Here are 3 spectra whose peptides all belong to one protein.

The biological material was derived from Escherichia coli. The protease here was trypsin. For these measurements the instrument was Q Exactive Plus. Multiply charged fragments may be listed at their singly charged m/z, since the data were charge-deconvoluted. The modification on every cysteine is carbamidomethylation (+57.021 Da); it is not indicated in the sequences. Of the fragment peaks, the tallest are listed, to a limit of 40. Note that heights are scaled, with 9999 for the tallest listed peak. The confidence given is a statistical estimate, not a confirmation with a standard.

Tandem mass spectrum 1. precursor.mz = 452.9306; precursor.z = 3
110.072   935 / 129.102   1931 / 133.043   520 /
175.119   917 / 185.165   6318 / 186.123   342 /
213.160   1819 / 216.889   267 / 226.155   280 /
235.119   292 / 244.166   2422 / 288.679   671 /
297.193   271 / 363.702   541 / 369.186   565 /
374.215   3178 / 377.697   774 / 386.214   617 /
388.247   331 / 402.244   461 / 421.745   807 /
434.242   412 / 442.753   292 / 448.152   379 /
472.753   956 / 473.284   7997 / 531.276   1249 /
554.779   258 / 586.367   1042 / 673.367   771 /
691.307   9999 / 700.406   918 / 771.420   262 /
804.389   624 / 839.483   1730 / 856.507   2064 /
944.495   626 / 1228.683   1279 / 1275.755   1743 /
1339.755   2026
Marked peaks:
ion	m/z
y1	175.119
b2	186.123
b3-NH3	297.193
y3	374.215
b7-NH3++	377.697
b7++	386.214
b8-NH3++	434.242
b8++	442.753
y8++	472.753
y4	473.284
y5	586.367
y6	700.406
b7	771.420
y8	944.495
y11	1228.683
Candidates, best first:
#1 KGKVPM(+15.99)NIVAQR (99%)

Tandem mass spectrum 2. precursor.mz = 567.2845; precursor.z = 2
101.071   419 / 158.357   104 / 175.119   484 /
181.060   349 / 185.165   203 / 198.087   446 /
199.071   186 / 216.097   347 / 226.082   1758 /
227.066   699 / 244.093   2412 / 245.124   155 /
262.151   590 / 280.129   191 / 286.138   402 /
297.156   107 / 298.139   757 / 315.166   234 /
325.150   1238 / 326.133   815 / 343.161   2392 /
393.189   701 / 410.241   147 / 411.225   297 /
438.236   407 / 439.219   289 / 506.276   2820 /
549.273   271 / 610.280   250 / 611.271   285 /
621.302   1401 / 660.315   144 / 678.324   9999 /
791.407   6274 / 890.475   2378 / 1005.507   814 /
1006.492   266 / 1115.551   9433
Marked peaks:
ion	m/z
a1	101.071
y1	175.119
a2	216.097
b2-H2O	226.082
b2-NH3	227.066
b2	244.093
y2-NH3	245.124
y2	262.151
int. LGD	286.138
a3	315.166
b3-H2O	325.150
b3-NH3	326.133
b3	343.161
y3	393.189
b4-H2O	438.236
b4-NH3	439.219
y4	506.276
b6-H2O	610.280
b6-NH3	611.271
y5	621.302
y6-H2O	660.315
y6	678.324
y7	791.407
y8	890.475
y9	1005.507
Candidates, best first:
#1 QDVLGDLMSR (99%)

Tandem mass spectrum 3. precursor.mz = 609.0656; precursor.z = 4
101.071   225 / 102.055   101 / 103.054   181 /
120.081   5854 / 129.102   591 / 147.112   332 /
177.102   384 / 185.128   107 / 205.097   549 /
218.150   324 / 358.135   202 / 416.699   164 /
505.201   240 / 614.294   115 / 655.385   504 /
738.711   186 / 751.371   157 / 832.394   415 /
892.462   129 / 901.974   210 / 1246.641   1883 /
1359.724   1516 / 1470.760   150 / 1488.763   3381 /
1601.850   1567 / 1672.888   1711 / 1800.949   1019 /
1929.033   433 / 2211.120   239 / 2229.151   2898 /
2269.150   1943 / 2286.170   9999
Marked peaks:
ion	m/z
immonium Q	101.071
immonium E	102.055
immonium F	120.081
y1-H2O	129.102
y1	147.112
a2	177.102
int. AL	185.128
b2	205.097
y2	218.150
int. GGNE	358.135
b8++	416.699
b5	505.201
b8	832.394
y15-NH3++	892.462
y10	1246.641
y11	1359.724
y12-H2O	1470.760
y12	1488.763
y13	1601.850
y14	1672.888
y15	1800.949
y16	1929.033
y19-H2O	2211.120
y19	2229.151
y20	2286.170
Candidates, best first:
#1 FGGNEKQALELPRELFEEQAK (99%)

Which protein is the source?
Trigger factor (tig, P0A851).

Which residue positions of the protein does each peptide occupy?
KGKVPMNIVAQR (46-57), QDVLGDLMSR (64-73), FGGNEKQALELPRELFEEQAK (322-342).

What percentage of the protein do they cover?
10% coverage, from 43 of 432 residues.